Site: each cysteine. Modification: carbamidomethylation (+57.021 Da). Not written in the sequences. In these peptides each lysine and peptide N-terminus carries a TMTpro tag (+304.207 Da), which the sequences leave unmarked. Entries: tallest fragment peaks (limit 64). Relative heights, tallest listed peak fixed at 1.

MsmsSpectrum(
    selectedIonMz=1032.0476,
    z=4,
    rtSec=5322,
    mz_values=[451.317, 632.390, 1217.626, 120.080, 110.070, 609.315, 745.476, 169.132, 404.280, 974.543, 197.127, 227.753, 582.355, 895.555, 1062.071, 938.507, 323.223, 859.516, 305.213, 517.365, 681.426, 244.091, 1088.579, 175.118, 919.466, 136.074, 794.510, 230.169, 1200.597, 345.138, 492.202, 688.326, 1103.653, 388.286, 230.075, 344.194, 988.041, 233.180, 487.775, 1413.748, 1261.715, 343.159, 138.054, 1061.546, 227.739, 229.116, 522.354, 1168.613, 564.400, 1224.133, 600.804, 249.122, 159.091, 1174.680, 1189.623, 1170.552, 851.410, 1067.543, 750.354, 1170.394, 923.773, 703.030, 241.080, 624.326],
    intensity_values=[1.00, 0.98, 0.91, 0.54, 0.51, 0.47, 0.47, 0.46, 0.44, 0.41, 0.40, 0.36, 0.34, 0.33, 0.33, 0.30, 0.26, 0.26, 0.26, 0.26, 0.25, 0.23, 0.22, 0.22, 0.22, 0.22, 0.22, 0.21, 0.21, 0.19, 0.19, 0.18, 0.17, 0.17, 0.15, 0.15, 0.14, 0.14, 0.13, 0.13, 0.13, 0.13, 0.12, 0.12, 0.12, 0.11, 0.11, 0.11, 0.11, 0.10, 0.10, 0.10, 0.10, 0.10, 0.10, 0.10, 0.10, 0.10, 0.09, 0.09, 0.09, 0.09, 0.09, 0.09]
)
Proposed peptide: VLDINDNEPVFTQDVFVGSVEELSAAHTLVMK - 0.99
PTMs: only the fixed ones
Molecular formula: C172[13C]14H296N40[15N]4O58S
Theoretical neutral mass: 4124.1637 Da
Source protein: Desmoglein-2 (DSG2, Q14126)
Ion assignments:
y1 451.317
b3 632.390
b8 1217.626
imm(F) 120.080
imm(H) 110.070
b4 745.476
internal PV-CO 169.132
b1 404.280
b6 974.543
internal PV 197.127
y2 582.355
y5 895.555
y15^2 938.507
b5 859.516
whole tag 305.213
b2 517.365
y3 681.426
internal NE 244.091
b7 1088.579
y4 794.510
b8-NH3 1200.597
internal TQD 345.138
internal PVFTQD 688.326
y7 1103.653
internal ND 230.075
internal PVF 344.194
y16^2 988.041
b10 1413.748
y9 1261.715
internal DIN 343.159
internal LD 229.116
y19^2 1168.613
y20-NH3^2 1224.133
internal FT 249.122
y8 1174.680

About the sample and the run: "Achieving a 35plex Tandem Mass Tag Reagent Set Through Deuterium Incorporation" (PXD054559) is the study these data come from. The material is from Homo sapiens. Experimental condition: material: cells. The enzyme used for digestion was trypsin. Spectra were acquired by HCD fragmentation.